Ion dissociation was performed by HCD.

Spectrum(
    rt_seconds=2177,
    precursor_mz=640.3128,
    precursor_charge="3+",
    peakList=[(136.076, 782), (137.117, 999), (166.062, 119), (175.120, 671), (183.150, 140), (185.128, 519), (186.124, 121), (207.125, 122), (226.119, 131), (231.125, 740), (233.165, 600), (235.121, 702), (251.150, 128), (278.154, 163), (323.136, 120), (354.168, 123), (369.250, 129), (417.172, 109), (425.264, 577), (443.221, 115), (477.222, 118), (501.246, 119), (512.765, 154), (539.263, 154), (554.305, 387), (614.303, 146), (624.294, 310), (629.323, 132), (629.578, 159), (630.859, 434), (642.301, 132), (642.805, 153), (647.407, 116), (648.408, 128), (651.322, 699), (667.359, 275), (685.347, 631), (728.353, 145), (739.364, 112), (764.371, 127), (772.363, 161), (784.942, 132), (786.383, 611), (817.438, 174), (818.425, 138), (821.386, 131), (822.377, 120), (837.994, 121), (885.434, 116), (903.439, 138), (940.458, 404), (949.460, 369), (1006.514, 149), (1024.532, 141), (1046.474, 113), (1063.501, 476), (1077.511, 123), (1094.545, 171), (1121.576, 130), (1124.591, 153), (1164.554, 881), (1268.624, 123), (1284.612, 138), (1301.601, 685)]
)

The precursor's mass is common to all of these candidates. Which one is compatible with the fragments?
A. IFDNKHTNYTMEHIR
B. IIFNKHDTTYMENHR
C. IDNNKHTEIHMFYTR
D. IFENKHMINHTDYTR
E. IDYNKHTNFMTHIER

Choose A, IFDNKHTNYTMEHIR.

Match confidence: confident, 99%
Peak assignments: 175.12: y1, 425.26: y3, 554.31: y4, 685.35: y5, 786.38: y6, 949.46: y7, 1063.50: y8, 1164.55: y9, 1301.60: y10, 903.44: y14^2+, 1046.47: y8-NH3, 642.30: y10-H2O^2+, 642.81: y10-NH3^2+, 821.39: y13-NH3^2+, 477.22: b8-NH3^2+, 233.17: a2, 251.15: int(HI), 136.08: imm Y